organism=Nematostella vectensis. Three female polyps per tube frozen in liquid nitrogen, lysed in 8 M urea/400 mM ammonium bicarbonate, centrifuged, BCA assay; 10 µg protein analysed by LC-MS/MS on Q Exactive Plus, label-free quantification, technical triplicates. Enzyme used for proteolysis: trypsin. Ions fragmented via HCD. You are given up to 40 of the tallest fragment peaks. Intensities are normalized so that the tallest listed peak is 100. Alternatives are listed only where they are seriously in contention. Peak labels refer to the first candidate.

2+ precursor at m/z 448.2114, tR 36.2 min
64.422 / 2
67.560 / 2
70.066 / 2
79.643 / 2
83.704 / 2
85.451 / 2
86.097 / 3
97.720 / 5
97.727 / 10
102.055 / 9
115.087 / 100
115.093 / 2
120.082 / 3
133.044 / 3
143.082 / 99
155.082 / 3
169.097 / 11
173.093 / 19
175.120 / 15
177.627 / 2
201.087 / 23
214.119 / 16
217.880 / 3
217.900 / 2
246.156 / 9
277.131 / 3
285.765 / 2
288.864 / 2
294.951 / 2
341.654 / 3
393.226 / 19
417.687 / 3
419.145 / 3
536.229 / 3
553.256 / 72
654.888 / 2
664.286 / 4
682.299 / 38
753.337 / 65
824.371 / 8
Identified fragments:
  115.087 a2
  143.082 b2
  553.256 y4
  753.337 y6
  682.299 y5
  201.087 AE internal
  173.093 AE-CO internal
  393.226 y3
  214.119 b3
  175.120 y1
  102.055 imm E
  246.156 y2
  824.371 y7
  664.286 y5-H2O
  536.229 y4-NH3
  341.654 y5++
  133.044 imm C(cam)
  277.131 y4++
  120.082 imm F
Match: AAAEC[Carbamidomethyl]FAR [confident]
Mods: carbamidomethylation on C5
Chemical formula: C37H58N12O12S
Monoisotopic mass: 894.4018 Da
Mass error: +7.2 ppm
Bond coverage: 7 of 7
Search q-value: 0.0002
Neutral mass: 894.408 Da
Residues the ladder does not order: none